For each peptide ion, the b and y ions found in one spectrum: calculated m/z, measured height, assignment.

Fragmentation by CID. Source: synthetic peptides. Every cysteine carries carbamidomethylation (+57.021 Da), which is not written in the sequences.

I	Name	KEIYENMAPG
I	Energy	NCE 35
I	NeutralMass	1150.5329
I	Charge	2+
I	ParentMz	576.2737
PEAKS
173.092 ; intensité 16 = y2
244.129 ; intensité 2 = y3
371.229 ; intensité 2 = b3
489.213 ; intensité 2 = y5
490.231 ; intensité 6 = b8 2+
534.292 ; intensité 2 = b4
538.758 ; intensité 3 = b9 2+
663.335 ; intensité 2 = b5
781.319 ; intensité 1 = y7
908.418 ; intensité 5 = b7
979.455 ; intensité 100 = b8
//

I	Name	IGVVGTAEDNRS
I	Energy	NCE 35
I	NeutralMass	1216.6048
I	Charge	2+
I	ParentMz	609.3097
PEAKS
270.181 ; intensité 22 = b3
369.250 ; intensité 14 = b4
376.194 ; intensité 22 = y3
396.678 ; intensité 2 = y7 2+
426.271 ; intensité 5 = b5
474.723 ; intensité 12 = y9 2+
491.221 ; intensité 15 = y4
524.257 ; intensité 12 = y10 2+
527.319 ; intensité 4 = b6
552.768 ; intensité 3 = y11 2+
556.788 ; intensité 26 = b11 2+
598.356 ; intensité 4 = b7
620.263 ; intensité 27 = y5
691.301 ; intensité 34 = y6
727.398 ; intensité 5 = b8
792.348 ; intensité 29 = y7
842.425 ; intensité 14 = b9
849.370 ; intensité 100 = y8
948.438 ; intensité 35 = y9
1047.506 ; intensité 1 = y10
1104.528 ; intensité 3 = y11
//

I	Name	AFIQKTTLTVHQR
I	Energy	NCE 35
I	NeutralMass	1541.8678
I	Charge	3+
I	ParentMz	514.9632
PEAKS
175.119 ; intensité 6 = y1
219.113 ; intensité 20 = b2
220.622 ; intensité 11 = y3 2+
270.156 ; intensité 5 = y4 2+
294.679 ; intensité 1 = b5 2+
303.178 ; intensité 14 = y2
320.680 ; intensité 10 = y5 2+
332.197 ; intensité 7 = b3
377.222 ; intensité 5 = y6 2+
427.746 ; intensité 6 = y7 2+
440.236 ; intensité 48 = y3
452.269 ; intensité 3 = b8 2+
460.255 ; intensité 6 = b4
478.270 ; intensité 14 = y8 2+
502.792 ; intensité 20 = b9 2+
539.305 ; intensité 21 = y4
542.317 ; intensité 32 = y9 2+
552.327 ; intensité 2 = b10 2+
588.350 ; intensité 7 = b5
606.346 ; intensité 35 = y10 2+
620.856 ; intensité 9 = b11 2+
640.353 ; intensité 30 = y5
662.888 ; intensité 100 = y11 2+
684.885 ; intensité 2 = b12 2+
689.398 ; intensité 4 = b6
736.423 ; intensité 7 = y12 2+
753.437 ; intensité 6 = y6
790.446 ; intensité 5 = b7
854.484 ; intensité 4 = y7
903.530 ; intensité 4 = b8
955.532 ; intensité 5 = y8
1004.578 ; intensité 3 = b9
1083.627 ; intensité 1 = y9
1103.646 ; intensité 2 = b10
//

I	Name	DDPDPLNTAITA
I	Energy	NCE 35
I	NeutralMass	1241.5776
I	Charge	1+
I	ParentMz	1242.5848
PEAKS
590.314 ; intensité 1 = y6
767.321 ; intensité 4 = b7
800.451 ; intensité 9 = y8
868.368 ; intensité 11 = b8
939.405 ; intensité 21 = b9
1012.531 ; intensité 15 = y10
1052.490 ; intensité 100 = b10
1127.558 ; intensité 2 = y11
1153.537 ; intensité 37 = b11
//

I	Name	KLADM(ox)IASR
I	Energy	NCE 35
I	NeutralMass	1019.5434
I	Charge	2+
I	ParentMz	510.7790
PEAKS
175.119 ; intensité 3 = y1
242.186 ; intensité 10 = b2
262.151 ; intensité 6 = y2
313.223 ; intensité 5 = b3
333.188 ; intensité 9 = y3
428.250 ; intensité 61 = b4
446.272 ; intensité 14 = y4
575.286 ; intensité 3 = b5
593.308 ; intensité 83 = y5
688.370 ; intensité 5 = b6
708.334 ; intensité 24 = y6
759.407 ; intensité 7 = b7
779.372 ; intensité 100 = y7
846.439 ; intensité 4 = b8
892.456 ; intensité 79 = y8
//

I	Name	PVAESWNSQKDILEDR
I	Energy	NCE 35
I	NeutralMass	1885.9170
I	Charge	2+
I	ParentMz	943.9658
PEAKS
268.166 ; intensité 2 = b3
290.146 ; intensité 12 = y2
397.208 ; intensité 12 = b4
419.188 ; intensité 12 = y3
484.240 ; intensité 7 = b5
532.273 ; intensité 27 = y4
552.288 ; intensité 1 = y9 2+
609.310 ; intensité 4 = y10 2+
645.357 ; intensité 66 = y5
670.320 ; intensité 3 = b6
702.349 ; intensité 7 = y11 2+
745.865 ; intensité 47 = y12 2+
760.384 ; intensité 51 = y6
784.362 ; intensité 8 = b7
799.396 ; intensité 2 = b14 2+
810.387 ; intensité 25 = y13 2+
845.905 ; intensité 100 = y14 2+
856.910 ; intensité 1 = b15 2+
871.394 ; intensité 5 = b8
888.479 ; intensité 33 = y7
895.439 ; intensité 19 = y15 2+
999.453 ; intensité 12 = b9
1016.537 ; intensité 19 = y8
1103.569 ; intensité 49 = y9
1127.548 ; intensité 12 = b10
1217.612 ; intensité 56 = y10
1242.575 ; intensité 36 = b11
1355.659 ; intensité 20 = b12
1403.691 ; intensité 27 = y11
1468.743 ; intensité 8 = b13
1490.723 ; intensité 31 = y12
1597.786 ; intensité 11 = b14
1619.766 ; intensité 5 = y13
1690.803 ; intensité 5 = y14
1712.813 ; intensité 20 = b15
//